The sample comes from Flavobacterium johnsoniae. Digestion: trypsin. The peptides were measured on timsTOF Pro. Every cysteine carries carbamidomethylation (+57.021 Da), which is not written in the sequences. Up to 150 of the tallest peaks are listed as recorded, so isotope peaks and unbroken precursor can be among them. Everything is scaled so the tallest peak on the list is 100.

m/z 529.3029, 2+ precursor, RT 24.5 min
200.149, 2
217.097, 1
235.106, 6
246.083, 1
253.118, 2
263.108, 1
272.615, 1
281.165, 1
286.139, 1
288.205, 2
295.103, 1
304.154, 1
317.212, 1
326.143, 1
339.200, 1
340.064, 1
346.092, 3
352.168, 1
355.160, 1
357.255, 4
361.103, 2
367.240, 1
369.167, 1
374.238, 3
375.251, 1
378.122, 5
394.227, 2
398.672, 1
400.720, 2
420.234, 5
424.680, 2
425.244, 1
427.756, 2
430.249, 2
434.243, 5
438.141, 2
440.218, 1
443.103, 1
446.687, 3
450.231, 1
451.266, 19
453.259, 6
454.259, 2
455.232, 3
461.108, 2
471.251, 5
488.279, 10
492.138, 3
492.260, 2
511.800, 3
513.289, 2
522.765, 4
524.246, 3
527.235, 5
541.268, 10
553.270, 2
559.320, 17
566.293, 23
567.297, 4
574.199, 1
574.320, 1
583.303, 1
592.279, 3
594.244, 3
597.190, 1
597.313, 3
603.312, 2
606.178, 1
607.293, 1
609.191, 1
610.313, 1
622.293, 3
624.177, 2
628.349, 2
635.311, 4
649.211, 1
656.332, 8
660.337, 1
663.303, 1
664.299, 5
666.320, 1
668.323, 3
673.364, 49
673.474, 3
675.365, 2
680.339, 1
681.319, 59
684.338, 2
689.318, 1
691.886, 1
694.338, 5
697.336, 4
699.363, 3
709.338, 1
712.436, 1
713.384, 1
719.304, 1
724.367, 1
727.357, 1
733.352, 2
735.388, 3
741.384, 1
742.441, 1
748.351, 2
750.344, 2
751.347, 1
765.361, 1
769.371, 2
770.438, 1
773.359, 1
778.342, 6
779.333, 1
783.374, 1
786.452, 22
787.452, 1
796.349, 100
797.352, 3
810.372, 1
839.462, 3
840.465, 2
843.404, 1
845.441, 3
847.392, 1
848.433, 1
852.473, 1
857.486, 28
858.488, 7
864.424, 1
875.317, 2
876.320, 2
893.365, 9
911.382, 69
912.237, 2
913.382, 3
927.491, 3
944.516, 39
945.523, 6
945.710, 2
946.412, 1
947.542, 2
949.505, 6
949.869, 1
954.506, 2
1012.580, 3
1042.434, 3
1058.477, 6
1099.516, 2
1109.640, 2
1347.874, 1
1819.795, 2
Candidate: ISAINANGLGK
ID confidence: 99%
Modifications: none
Matched intensity: 26%
Cleavages seen: 8 of 10
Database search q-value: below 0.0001
Species: Flavobacterium johnsoniae
Measured neutral mass: 1056.591 Da
Peak identities:
673.36,y7
944.52,y10
857.49,y9
786.45,y8
559.32,y6
488.28,y5
656.33,y7-NH3
858.49,y9+i
945.52,y10+i
471.25,y5-NH3
927.49,y10-NH3
374.24,y4
724.37,b8-NH3
367.24,b4-H2O
741.38,b8
787.45,y8+i